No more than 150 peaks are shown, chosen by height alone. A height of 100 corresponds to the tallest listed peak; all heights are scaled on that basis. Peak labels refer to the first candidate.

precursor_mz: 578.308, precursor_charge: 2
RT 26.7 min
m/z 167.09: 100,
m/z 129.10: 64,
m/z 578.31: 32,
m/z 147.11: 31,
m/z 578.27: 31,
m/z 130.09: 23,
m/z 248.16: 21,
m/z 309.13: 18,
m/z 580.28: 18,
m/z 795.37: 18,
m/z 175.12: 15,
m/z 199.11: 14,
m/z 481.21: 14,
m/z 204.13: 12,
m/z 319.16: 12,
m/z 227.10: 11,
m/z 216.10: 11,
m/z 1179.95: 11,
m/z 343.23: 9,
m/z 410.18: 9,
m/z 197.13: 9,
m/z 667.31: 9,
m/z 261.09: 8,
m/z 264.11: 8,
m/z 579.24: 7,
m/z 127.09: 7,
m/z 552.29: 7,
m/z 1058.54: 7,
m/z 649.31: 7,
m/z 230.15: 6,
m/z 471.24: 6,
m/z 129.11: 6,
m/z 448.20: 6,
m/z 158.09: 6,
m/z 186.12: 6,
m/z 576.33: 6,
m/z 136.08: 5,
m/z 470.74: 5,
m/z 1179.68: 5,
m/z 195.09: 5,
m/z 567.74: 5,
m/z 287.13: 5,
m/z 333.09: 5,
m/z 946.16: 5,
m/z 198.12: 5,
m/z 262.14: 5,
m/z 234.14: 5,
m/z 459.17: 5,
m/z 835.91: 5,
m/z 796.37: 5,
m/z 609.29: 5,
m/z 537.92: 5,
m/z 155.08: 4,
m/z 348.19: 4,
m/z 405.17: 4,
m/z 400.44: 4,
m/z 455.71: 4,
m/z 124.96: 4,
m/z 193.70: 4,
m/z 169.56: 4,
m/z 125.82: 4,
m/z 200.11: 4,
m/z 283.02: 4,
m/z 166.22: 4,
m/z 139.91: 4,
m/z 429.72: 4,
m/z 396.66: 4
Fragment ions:
* 147.11 = y1 +K
* 248.16 = y2 +T
* 576.33 = y5 +SQL
* 195.09 = b1 +[+57.0215]-H
* 309.13 = b2 +N
* 410.18 = b3 +T
* 481.21 = b4 +A
* 580.28 = b5 +V
* 667.31 = b6 +S
* 795.37 = b7 +Q
* 129.10 = y1-H2O
* 130.09 = y1-NH3
* 230.15 = y2-H2O
* 343.23 = y3-H2O
* 649.31 = b6-H2O
* 167.09 = a1
* 552.29 = a5
* 578.31 = p++
* 216.10 = int(NT)
* 287.13 = int(NTA)
* 796.37 = b7 M+1
Top candidate: [+57.0215]-HNTAVSQLTK
Estimated probability: 70%
Other possibilities: H[+57.0215]NTAVSQLTK, probability 20%
From protein: Structural maintenance of chromosomes protein 4 (SMC4, Q9NTJ3) | Protein positions: 513-522 | Neutral mass: 1154.601 Da

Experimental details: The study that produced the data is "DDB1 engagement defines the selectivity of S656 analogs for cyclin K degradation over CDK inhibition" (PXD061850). The biological source of the sample is Homo sapiens. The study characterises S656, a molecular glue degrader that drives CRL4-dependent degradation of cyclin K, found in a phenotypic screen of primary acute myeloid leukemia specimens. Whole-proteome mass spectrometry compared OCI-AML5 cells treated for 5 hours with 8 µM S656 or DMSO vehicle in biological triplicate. Sample details: strain: OCI-AML5; material: cells. Proteins were digested with trypsin. Tandem mass spectra were obtained on Q Exactive HF by means of HCD fragmentation.